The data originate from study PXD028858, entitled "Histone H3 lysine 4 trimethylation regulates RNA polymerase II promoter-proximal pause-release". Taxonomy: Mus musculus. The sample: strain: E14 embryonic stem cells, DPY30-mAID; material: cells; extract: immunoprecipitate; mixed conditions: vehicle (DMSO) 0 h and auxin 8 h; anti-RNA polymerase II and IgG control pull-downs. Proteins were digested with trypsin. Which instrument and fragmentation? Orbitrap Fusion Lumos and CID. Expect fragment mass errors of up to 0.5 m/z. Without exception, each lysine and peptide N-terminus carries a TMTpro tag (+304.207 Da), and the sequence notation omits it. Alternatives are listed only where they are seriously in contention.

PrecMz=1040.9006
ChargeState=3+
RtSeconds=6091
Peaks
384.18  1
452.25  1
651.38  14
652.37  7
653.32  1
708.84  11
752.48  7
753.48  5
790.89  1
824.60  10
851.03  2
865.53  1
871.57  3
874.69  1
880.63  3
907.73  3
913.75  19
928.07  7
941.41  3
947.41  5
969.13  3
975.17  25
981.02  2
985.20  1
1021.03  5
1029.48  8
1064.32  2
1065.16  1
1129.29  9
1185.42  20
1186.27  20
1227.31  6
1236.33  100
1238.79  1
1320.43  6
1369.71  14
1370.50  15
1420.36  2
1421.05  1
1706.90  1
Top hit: TFTVTEKPEVIDASELTPAVTTY (90%)
Formula: C129[13C]14H228N26[15N]4O46
Monoisotopic mass: 3119.6775 Da
Intensity explained: 24%
Bonds covered: 7 of 22
Protein match: Immunoglobulin G-binding protein G (spg, P06654)
Protein's organism: Streptococcus sp.
Measured neutral mass: 3119.680 Da
Specificity: one end was not made by the enzyme
Assignments: b16^2 = 1185.42, y6 = 651.38, b20^2 = 1369.71, b7^2 = 708.84, y7 = 752.48, y6+i = 652.37, b13^2 = 1021.03, b14^2 = 1064.32, y8 = 865.53, y3 = 384.18